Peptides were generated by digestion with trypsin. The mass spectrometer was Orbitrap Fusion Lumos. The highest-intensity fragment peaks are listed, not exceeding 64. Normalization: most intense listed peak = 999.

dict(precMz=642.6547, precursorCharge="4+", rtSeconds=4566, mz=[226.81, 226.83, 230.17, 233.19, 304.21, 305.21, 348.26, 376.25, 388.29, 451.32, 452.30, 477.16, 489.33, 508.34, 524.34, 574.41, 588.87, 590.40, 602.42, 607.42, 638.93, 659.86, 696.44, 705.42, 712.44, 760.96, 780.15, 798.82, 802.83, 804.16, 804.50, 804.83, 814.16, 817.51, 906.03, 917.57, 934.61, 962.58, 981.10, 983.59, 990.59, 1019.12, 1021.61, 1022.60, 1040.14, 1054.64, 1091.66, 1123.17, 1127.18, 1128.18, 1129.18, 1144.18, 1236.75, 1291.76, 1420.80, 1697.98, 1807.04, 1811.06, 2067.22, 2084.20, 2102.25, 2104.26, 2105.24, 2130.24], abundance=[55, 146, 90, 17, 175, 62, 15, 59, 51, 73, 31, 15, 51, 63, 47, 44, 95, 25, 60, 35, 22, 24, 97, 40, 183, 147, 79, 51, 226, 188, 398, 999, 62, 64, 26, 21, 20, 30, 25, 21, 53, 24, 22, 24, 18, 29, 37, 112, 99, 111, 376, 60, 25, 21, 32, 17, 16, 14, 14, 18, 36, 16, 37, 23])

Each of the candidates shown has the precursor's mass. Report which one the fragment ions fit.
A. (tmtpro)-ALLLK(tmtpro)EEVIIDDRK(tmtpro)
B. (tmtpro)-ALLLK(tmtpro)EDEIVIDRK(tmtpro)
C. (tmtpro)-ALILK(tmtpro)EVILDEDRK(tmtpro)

B. The counts of b and y ions that match are 13 for A, 19 for B and 13 for C.

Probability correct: 99%
Labelled peaks:
451.32 → y1
607.42 → y2
304.21 → y2²⁺
934.61 → y5
524.34 → y6²⁺
588.87 → y7²⁺
1291.76 → y8
1420.80 → y9
983.59 → y11²⁺
1040.14 → y12²⁺
376.25 → b1
489.33 → b2
602.42 → b3
574.41 → b5²⁺
638.93 → b6²⁺
696.44 → b7²⁺
760.96 → b8²⁺
817.51 → b9²⁺
981.10 → b12²⁺
590.40 → y2-NH3
705.42 → y3-NH3
917.57 → y5-NH3
348.26 → a1
305.21 → tag ion